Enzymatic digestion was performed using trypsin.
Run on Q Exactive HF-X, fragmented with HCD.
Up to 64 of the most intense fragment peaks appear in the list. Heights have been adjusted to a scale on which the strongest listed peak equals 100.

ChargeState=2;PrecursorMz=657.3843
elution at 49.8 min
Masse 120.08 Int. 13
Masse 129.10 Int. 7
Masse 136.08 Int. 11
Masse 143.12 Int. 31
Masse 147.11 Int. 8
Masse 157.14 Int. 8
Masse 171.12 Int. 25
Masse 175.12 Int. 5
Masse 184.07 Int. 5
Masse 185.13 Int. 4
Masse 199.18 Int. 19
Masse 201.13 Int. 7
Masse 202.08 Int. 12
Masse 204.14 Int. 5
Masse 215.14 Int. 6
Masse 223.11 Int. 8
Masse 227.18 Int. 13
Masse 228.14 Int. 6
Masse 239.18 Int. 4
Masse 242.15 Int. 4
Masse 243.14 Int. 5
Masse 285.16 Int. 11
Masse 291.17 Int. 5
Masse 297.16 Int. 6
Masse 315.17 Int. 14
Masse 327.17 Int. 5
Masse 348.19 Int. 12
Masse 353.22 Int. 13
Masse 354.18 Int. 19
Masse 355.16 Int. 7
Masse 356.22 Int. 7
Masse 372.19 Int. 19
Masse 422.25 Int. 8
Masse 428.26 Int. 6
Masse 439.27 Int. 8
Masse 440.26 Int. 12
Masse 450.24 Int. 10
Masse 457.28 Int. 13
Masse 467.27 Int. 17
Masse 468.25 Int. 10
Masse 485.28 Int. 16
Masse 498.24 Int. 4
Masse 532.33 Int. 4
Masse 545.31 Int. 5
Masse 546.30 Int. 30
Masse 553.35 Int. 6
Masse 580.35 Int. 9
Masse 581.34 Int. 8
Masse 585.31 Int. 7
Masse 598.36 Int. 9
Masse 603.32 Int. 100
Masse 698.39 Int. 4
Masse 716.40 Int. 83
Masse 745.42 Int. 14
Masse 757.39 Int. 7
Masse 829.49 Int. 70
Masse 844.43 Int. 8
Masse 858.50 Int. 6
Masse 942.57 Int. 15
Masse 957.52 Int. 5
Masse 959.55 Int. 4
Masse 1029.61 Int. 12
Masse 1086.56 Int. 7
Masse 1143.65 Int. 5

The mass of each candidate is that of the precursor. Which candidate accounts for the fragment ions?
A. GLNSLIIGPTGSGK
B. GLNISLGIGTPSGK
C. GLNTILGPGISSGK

A: GLNSLIIGPTGSGK. Matched b and y ions per candidate: 16 for A, 12 for B and 7 for C.

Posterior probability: 0.99
Interpreted peaks:
147.11: y1+
204.14: y2+
291.17: y3+
348.19: y4+
546.30: y6+
603.32: y7+
716.40: y8+
829.49: y9+
942.57: y10+
1029.61: y11+
1143.65: y12+
171.12: b2+
285.16: b3+
372.19: b4+
485.28: b5+
598.36: b6+
129.10: y1-H2O+
585.31: y7-H2O+
698.39: y8-H2O+
354.18: b4-H2O+
355.16: b4-NH3+
467.27: b5-H2O+
468.25: b5-NH3+
580.35: b6-H2O+
581.34: b6-NH3+
143.12: a2+
457.28: a5+
184.07: int NS-H2O
199.18: int LI-CO
201.13: int SL
202.08: int NS
227.18: int LI
228.14: int LN
297.16: int LNS-H2O
315.17: int LNS
428.26: int LNSL